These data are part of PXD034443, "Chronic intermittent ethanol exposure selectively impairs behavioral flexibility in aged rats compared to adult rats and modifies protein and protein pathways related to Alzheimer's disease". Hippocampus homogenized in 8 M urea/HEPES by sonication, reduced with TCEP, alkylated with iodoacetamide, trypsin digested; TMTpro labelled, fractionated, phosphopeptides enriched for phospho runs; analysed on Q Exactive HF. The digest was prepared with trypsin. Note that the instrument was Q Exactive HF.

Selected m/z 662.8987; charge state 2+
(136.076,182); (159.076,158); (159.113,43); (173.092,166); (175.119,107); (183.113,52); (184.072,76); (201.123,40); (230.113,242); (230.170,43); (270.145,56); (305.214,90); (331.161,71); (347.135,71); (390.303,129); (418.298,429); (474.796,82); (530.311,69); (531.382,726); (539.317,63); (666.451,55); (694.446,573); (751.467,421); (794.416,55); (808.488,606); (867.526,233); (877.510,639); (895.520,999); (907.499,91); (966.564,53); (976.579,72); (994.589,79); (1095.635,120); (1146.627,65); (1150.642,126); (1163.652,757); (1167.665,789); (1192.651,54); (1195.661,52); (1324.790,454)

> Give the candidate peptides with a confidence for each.
[TMTpro]-LIYTGNLAR
Estimated confidence: 99%
Close rivals: none in contention

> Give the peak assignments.
175.119 y1 +R, 794.416 y7, 907.499 y8 +I, 418.298 b1 +[TMTpro]-L, 531.382 b2 +I, 694.446 b3 +Y, 966.564 b6 +TGN, 390.303 a1, 666.451 a3, 1324.790 parent, 136.076 immonium Y, 305.214 intact tag